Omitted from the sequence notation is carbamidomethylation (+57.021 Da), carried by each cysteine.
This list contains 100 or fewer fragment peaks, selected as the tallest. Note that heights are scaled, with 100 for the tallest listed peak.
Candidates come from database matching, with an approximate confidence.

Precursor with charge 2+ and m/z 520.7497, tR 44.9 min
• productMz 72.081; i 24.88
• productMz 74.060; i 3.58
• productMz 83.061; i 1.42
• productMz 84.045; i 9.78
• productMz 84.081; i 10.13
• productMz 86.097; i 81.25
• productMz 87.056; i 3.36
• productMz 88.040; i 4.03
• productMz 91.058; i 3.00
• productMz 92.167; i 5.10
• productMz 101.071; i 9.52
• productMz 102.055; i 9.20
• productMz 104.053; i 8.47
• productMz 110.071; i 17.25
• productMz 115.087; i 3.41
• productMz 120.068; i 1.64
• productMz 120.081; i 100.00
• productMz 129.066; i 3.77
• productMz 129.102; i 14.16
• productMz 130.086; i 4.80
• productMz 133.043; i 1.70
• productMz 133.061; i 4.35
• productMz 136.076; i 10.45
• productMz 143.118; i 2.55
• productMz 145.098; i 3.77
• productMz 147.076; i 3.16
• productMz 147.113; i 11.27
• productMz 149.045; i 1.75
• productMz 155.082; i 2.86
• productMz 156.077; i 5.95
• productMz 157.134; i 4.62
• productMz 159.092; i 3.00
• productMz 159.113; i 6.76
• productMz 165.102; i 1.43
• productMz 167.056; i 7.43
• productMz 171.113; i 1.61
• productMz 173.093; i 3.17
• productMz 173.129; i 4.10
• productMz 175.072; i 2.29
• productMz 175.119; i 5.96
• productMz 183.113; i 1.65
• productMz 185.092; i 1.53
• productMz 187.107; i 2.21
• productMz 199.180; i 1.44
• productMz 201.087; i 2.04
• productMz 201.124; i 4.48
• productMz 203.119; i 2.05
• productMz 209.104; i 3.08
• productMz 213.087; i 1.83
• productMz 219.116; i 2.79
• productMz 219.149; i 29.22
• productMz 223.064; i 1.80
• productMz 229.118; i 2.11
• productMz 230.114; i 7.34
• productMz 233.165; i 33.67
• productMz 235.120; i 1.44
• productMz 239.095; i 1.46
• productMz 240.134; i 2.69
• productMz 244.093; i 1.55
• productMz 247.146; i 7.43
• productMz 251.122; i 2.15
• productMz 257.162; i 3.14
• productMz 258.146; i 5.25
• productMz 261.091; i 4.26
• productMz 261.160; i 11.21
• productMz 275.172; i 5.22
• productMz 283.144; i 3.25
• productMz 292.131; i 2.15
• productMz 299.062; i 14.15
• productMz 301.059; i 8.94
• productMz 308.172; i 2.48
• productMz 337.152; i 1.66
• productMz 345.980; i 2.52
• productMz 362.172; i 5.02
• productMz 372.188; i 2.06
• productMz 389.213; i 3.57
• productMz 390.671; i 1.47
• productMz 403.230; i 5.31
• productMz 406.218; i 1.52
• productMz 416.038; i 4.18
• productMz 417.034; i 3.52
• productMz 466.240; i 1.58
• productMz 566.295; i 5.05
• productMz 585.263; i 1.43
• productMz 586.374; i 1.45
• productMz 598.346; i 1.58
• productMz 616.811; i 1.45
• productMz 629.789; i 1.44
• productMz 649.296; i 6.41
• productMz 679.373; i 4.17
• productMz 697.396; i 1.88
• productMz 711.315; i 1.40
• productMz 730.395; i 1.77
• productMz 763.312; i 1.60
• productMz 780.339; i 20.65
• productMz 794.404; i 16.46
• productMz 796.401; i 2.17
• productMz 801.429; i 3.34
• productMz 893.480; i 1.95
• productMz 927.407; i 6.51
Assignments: 84.045 is imm(E-H2O); 84.081 is imm(K-NH3); 86.097 is imm(L/I); 87.056 is imm(N); 101.071 is imm(Q); 102.055 is imm(E); 104.053 is imm(M); 120.081 is imm(F); 129.102 is y1-H2O+; 130.086 is y1-NH3+; 147.113 is y1+; 233.165 is a2+; 257.162 is y2-H2O+; 258.146 is y2-NH3+; 261.091 is int. ME; 261.160 is b2+; 275.172 is y2+; 372.188 is y3-NH3+; 389.213 is y3+; 390.671 is y6++; 649.296 is y5+; 763.312 is y6-NH3+; 780.339 is y6+; 927.407 is y7+
Likeliest peptide: LFMEMNQK (confidence 99%)
Chemical formula: C45H73N11O13S2; Calculated monoisotopic mass: 1039.4831 Da; Bond coverage: 6 of 7; Precursor neutral mass: 1039.485 Da
Probable second peptide in the scan: FVDLYGAQK (2+), giving 247.146 is b2+; 362.172 is b3+; 403.230 is y4+; 566.295 is y5+; 794.404 is y7+

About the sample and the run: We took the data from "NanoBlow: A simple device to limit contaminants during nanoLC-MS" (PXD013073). The analysed material came from Mus musculus. Experimental condition: material: brain tryptic digest; dose: 100 ng peptide injected. Peptides were generated by digestion with trypsin. Setup: Q Exactive, HCD.